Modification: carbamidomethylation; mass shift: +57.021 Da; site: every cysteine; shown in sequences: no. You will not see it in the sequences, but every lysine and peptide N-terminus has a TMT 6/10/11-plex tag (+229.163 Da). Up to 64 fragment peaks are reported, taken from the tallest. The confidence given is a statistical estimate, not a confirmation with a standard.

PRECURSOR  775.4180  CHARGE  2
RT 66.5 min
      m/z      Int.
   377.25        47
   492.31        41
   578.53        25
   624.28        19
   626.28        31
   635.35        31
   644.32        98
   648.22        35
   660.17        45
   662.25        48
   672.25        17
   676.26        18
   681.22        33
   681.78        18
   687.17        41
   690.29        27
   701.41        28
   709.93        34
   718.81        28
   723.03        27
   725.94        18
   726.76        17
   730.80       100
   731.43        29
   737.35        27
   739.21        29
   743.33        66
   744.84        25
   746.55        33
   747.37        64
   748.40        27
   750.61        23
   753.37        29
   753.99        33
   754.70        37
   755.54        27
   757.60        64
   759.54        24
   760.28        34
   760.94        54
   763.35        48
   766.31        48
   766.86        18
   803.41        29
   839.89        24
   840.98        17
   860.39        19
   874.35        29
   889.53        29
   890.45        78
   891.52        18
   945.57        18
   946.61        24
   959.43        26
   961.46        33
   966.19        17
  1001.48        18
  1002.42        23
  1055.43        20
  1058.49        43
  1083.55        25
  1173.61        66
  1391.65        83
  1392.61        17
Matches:
- FDVVIASPDAMR | confident, 99%
Precursor mass error: +2.7 ppm
Explained intensity: 22%
Bond coverage: 7 of 11
Protein match: Large ribosomal subunit protein uL1 (rplA, P0A7L2)
Protein positions: 111-122
Taxon: Escherichia coli
Cleavage: one end was not made by the enzyme
Residues whose order the peaks leave open: P8-R12
What each peak is: y6 = 676.26; y7 = 747.37; y8 = 860.39; y9 = 959.43; y10 = 1058.49; y11 = 1173.61; b4 = 690.29; b5 = 803.41; b7 = 961.46; y3 or b1 = 377.25; b2 or y4 = 492.31; p-H2O++ = 766.31; y7 isotope = 748.40

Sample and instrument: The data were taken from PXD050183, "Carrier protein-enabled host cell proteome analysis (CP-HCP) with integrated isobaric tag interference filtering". The sample was obtained from Escherichia coli. The sample: strain: DH5-alpha; material: cell lysate digest; medium: LB broth. Digestion: trypsin. Fragmentation: CID; instrument: Orbitrap Fusion. Low-resolution MS/MS; allow 0.5 m/z on fragment masses.